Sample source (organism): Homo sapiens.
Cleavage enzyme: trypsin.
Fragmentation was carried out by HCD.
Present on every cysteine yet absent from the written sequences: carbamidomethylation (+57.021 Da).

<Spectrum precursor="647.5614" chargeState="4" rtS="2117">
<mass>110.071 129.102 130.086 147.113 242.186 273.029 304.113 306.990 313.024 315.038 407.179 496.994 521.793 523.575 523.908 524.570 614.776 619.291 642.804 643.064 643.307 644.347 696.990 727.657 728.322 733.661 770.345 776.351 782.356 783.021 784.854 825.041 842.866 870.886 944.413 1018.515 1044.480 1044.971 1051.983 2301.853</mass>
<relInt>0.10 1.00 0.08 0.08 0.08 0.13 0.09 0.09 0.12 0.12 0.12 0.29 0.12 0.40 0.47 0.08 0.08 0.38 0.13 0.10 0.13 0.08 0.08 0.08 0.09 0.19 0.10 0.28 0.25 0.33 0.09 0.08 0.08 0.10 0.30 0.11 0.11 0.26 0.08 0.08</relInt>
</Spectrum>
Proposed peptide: LKEQSIFGDHRDEEEETHMKK at M+1 (prob. 0.90)
Modified residues: none
Cleavages seen: 9 of 20
Protein: Drebrin (DBN1, Q16643)
Position in protein: 251-271
Species: Homo sapiens
Precursor neutral mass: 2586.216 Da (M+1 peak)
Residues the ladder does not order: E3-Q4, S5-I6, G8-D9, H10-E16, T17-H18, M19-K20
Peak assignments:
mz,ion
129.10,y(1)-H2O+
523.91,y(12)+++ iso1
523.58,y(12)+++
944.41,y(15)++
776.35,y(12)-NH3++
782.36,y(19)+++
642.80,parent-H2O++++
1044.48,y(17)++
1018.52,b(9)+
870.89,y(14)++
643.06,parent-NH3++++
110.07,imm. H
784.85,y(12)++
644.35,y(5)+
242.19,b(2)+
130.09,y(1)-NH3+
825.04,y(20)+++
727.66,b(18)+++
147.11,y(1)+